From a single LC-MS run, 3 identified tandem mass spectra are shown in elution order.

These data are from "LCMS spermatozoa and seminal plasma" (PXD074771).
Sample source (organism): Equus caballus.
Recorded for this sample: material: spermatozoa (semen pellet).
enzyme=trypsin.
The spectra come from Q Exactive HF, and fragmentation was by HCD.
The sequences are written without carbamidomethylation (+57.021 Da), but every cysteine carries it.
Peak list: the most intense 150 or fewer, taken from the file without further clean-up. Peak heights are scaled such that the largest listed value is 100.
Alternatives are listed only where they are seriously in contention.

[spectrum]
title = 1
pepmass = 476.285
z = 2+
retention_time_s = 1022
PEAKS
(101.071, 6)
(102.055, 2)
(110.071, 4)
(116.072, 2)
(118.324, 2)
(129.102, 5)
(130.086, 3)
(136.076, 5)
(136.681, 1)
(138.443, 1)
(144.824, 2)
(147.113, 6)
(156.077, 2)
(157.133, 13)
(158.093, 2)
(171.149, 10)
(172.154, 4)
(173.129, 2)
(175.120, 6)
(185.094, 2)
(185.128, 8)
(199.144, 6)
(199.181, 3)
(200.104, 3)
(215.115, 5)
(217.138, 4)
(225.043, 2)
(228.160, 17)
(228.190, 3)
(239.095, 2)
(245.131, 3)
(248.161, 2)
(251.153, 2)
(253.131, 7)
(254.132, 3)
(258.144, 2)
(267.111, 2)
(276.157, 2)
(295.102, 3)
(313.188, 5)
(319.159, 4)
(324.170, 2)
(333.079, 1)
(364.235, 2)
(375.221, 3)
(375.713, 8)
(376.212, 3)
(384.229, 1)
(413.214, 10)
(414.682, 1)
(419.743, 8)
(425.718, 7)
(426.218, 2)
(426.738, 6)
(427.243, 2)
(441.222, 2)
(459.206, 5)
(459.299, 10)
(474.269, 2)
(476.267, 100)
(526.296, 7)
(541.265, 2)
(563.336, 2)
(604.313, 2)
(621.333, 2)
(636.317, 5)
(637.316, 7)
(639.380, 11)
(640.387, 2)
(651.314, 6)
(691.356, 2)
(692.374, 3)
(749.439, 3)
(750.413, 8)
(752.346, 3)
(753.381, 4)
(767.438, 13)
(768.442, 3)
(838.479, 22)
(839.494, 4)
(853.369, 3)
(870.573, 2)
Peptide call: IAQLLHEK [0.99]
Mods: none
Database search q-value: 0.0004
Fragment annotation:
y7 838.479
a2 157.133
y6 767.438
y5 639.380
y3 413.214
y7++ 419.743
y6-NH3++ 375.713
y6-NH3 750.413
b2 185.128
y4 526.296
y1 147.113
Imm-Q 101.071
y1-H2O 129.102
b3 313.188
Imm-H 110.071
y6-NH3++ M+1 376.212
y6-H2O++ 375.221
y1-NH3 130.086
y6-H2O 749.439
y6 M+1 768.442
AQ internal 200.104
y2 276.157
y5 M+1 640.387
Imm-E 102.055
HE internal 267.111
y2-H2O 258.144
LLH internal 364.235
y6++ 384.229

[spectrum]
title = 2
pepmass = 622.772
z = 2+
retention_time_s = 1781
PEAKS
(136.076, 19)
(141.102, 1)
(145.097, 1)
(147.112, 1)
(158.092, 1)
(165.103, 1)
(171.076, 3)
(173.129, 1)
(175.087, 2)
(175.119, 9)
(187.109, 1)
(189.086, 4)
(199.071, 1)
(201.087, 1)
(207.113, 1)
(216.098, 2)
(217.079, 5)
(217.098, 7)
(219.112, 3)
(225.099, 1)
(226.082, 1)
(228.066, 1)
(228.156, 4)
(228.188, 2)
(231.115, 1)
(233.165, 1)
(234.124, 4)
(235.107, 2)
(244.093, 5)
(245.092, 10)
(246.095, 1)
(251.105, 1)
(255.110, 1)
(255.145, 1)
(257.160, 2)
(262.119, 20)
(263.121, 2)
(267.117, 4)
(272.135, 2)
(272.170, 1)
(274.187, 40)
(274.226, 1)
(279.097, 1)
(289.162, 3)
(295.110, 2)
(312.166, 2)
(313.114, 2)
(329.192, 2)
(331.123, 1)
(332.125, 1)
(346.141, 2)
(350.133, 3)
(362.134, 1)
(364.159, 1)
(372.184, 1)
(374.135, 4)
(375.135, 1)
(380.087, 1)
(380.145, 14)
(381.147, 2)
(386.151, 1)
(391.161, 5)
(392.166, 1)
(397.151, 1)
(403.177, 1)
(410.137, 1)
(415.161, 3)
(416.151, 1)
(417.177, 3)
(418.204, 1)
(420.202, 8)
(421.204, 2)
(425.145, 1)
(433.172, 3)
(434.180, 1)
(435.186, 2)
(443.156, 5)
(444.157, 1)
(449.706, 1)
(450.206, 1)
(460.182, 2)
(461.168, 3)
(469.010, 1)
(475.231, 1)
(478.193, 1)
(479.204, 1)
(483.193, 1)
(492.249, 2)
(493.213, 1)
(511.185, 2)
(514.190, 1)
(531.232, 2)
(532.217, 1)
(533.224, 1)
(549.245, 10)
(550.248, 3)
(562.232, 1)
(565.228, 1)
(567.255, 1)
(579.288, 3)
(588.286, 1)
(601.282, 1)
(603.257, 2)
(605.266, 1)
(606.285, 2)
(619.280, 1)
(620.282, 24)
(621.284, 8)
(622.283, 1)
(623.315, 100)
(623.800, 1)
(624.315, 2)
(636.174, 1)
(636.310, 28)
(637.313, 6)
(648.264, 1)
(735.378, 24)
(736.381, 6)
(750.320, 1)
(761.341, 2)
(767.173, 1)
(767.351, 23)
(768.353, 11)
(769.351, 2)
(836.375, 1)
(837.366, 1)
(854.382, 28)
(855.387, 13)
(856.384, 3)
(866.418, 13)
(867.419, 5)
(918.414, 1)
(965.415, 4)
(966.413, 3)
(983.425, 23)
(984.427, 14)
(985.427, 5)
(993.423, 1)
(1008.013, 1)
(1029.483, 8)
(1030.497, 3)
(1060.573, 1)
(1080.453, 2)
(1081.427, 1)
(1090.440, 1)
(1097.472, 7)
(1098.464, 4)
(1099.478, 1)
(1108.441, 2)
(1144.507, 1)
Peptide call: FNESFAEMNR [0.99]
Mods: none
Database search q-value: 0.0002
Fragment annotation:
y7 854.382
y5 620.282
y8 983.425
y6 767.351
b2 262.119
y8 M+1 984.427
y7 M+1 855.387
y6 M+1 768.353
y4 549.245
b2-NH3 245.092
y1 175.119
y3 420.202
y5 M+1 621.284
SF-H2O internal 217.098
y9 1097.472
y8 M+2 985.427
NE internal 244.093
b3 391.161
y8-H2O 965.415
a2 234.124
b3-NH3 374.135
y8-H2O M+1 966.413
b4-NH3 461.168
FA internal 219.112
y2 289.162
y4 M+1 550.248
y7 M+2 856.384
NES-H2O internal 313.114
y4-H2O 531.232
y3 M+1 421.204
b2 M+1 263.121
y6 M+2 769.351
b4-H2O 460.182
y2-NH3 272.135
ESFA internal 435.186
SF internal 235.107
y5-NH3 603.257
NE-CO internal 216.098
y7-H2O 836.375
SF-CO internal 207.113
NE-H2O internal 226.082
b2-NH3 M+1 246.095
y4-NH3 532.217
y5 M+2 622.283
y1-NH3 158.092
y3-NH3 403.177
b3 M+1 392.166
AE internal 201.087
EMN internal 375.135
y6-NH3 750.320
NES internal 331.123
b4 478.193
AEM internal 332.125
Probably co-isolated: TDYMVGSYGPR, 2+, precursor 623.28. Ions: y2 272.170, y3 329.192, b3 380.145, b4 511.185, y5 579.288, y6 636.310, y7 735.378, y8 866.418, y9 1029.483, y10 1144.507

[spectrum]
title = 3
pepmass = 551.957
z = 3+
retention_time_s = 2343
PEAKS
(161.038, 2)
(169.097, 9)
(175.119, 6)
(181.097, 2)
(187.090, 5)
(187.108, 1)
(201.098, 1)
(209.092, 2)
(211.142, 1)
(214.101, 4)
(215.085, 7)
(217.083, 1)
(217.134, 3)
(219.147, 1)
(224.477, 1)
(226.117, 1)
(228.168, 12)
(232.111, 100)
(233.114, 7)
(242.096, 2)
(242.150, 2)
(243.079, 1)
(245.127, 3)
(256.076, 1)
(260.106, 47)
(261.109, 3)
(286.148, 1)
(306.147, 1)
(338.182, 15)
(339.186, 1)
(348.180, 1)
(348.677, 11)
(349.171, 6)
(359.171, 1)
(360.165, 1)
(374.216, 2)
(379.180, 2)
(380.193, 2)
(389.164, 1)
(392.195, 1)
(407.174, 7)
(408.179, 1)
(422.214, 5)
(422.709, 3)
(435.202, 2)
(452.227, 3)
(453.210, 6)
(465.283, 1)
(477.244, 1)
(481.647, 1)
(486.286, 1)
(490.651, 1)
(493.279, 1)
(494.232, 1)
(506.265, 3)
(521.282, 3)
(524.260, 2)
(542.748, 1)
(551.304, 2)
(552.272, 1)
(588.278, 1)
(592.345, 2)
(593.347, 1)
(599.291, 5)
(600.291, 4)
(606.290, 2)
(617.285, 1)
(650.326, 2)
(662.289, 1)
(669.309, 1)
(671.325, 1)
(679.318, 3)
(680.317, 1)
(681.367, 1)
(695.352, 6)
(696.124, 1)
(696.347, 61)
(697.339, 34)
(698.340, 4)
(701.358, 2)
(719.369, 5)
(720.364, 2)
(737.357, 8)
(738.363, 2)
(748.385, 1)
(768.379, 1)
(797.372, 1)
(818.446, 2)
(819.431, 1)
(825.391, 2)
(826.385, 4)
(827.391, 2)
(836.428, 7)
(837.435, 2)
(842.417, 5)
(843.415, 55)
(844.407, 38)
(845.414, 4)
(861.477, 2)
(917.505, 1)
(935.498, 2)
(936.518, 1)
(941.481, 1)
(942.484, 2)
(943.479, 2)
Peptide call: EPPGPQIVVSEFAQR [0.90]
Mods: none
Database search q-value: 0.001
Fragment annotation:
y6 737.357
y7 836.428
y1 175.119
b7 719.369
y4 521.282
b2-H2O 209.092
y6 M+1 738.363
b6 606.290
b7-H2O 701.358
y3 374.216
y8 935.498
y7 M+1 837.435
b8 818.446
y5 650.326
b6-H2O 588.278
b9 917.505
y2-NH3 286.148
b3-H2O 306.147
Probably co-isolated: CVFPFNYR, 2+, precursor 551.76. Ions: b2 260.106, y2 338.182, b3 407.174, y3 452.227, y4 599.291, y5 696.347, y6 843.415, y7 942.484